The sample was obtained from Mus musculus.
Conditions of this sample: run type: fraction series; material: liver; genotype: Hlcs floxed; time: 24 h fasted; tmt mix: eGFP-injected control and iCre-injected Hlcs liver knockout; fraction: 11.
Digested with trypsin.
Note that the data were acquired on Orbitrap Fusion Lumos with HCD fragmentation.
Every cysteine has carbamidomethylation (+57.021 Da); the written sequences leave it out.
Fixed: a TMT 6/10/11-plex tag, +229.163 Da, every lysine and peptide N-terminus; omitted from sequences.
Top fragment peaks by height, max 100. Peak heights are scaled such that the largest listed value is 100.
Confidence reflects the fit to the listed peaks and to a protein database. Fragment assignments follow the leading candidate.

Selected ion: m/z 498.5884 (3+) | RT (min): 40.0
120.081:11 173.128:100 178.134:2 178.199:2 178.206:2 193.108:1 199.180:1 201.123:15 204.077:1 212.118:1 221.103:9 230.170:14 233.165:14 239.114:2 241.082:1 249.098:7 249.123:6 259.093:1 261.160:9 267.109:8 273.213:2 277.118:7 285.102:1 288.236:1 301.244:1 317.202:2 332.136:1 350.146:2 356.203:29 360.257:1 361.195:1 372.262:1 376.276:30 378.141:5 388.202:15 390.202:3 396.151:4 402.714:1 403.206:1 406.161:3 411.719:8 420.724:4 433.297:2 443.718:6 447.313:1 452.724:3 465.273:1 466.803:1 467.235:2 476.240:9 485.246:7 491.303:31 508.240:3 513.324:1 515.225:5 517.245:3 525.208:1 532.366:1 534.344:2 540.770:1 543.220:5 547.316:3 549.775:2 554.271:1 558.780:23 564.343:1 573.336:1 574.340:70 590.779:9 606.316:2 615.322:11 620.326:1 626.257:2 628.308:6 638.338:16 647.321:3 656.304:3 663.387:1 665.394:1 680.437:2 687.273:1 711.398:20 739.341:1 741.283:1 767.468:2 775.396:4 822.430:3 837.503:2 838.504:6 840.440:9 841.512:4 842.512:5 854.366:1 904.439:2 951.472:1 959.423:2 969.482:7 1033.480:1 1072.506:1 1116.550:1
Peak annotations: 376.276 y1 | 491.303 y2 | 822.430 y5 | 411.719 y5(2+) | 390.202 b1 | 615.322 b4 | 402.714 y5-H2O(2+) | 403.206 y5-NH3(2+) | 230.170 cleaved tag
Possible peptides: {"CAGPGEMADK": 0.90}
Modified residues: only the fixed ones
Calculated monoisotopic mass: 1492.7420 Da
Intensity explained: 16%
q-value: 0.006
Protein match: Slit homolog 2 protein (Slit2, Q9R1B9)
Organism: Mus musculus
Measured neutral mass: 1492.743 Da